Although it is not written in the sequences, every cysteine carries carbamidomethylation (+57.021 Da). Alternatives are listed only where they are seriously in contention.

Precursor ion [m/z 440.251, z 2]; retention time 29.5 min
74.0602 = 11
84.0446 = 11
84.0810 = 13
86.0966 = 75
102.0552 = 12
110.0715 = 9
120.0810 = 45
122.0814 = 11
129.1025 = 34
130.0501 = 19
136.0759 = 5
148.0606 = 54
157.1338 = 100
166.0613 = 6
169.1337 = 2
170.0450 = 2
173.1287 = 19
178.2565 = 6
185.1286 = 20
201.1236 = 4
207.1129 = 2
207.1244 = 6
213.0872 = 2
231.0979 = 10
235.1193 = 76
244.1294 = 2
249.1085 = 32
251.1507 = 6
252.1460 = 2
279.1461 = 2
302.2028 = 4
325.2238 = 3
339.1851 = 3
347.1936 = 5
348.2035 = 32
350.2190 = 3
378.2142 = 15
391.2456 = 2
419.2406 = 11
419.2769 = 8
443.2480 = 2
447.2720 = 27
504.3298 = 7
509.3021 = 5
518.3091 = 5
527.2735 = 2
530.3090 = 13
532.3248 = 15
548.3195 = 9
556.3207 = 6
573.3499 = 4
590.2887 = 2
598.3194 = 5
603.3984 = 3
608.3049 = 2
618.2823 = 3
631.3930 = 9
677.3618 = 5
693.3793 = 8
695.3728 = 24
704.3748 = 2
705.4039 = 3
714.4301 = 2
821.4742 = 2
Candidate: ALPHLVTE, near certain, 99%
Modifications: none; Chemical formula: C40H66N10O12; Intensity explained: 73%; Cleavages seen: 6 of 7; Neutral mass: 878.487 Da
Marked peaks: y1 = 148.0606, y2 = 249.1085, y5 = 598.3194, y6 = 695.3728, b2 = 185.1286, b4 = 419.2406, b5 = 532.3248, b6 = 631.3930, y1-H2O = 130.0501, y2-H2O = 231.0979, y4-H2O = 443.2480, y6-H2O = 677.3618, y6-H2O^2 = 339.1851, b7-H2O = 714.4301, a2 = 157.1338, a4 = 391.2456, a5 = 504.3298, a6 = 603.3984, int. VT-CO = 173.1287, int. VT = 201.1236, int. PH-CO = 207.1244, int. PH = 235.1193, int. HL = 251.1507, int. LPH = 348.2035, int. HLV = 350.2190, int. PHLV = 447.2720, int. PHLVT = 548.3195, T immonium = 74.0602, E-H2O immonium = 84.0446, L/I immonium = 86.0966, E immonium = 102.0552, H immonium = 110.0715

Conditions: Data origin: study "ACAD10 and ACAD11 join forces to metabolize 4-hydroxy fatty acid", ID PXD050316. Species sampled: Homo sapiens. Conditions of this sample: material: cell lysate affinity pull-down; extract: anti-HA pull-down. Peptides were produced with Glu-C as the protease. How were the spectra acquired? On Orbitrap Fusion Lumos, using HCD.